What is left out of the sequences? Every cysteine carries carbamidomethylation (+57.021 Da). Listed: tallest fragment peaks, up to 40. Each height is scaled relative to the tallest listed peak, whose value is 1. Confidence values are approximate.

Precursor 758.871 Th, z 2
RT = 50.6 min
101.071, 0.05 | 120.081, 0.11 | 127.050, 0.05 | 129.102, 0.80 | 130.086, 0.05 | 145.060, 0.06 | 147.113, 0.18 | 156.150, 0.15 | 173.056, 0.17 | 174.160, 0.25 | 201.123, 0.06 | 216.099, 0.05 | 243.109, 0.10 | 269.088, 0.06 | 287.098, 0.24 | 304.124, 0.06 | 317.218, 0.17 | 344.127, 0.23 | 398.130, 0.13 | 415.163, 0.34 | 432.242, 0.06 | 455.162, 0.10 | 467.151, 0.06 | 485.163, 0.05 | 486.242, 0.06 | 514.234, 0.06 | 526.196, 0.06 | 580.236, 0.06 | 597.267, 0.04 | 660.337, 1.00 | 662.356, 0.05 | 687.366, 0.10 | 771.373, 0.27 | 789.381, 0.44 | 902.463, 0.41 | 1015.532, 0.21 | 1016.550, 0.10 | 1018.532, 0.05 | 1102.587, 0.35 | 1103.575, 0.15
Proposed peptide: DGNQSLIEPMDAVK [99%]
Elemental formula: C63H105N17O24S; Monoisotopic mass: 1515.7239 Da; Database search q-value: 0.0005; Observed mass: 1515.727 Da
Assigned peaks: {"immonium Q": 101.071, "y1-18": 129.102, "y1-17": 130.086, "a2": 145.060, "y1": 147.113, "b2": 173.056, "int(SL)": 201.123, "int(QS)": 216.099, "int(NQ)": 243.109, "b3-18": 269.088, "b3": 287.098, "y3": 317.218, "int(PMD)": 344.127, "b4-17": 398.130, "b4": 415.163, "y4": 432.242, "b5-17": 485.163, "int(PMDAV)": 514.234, "b6-18": 597.267, "y6": 660.337, "y7-18": 771.373, "y7": 789.381, "y8": 902.463, "y10": 1102.587}

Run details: Protease used: trypsin. Instrument | Q Exactive.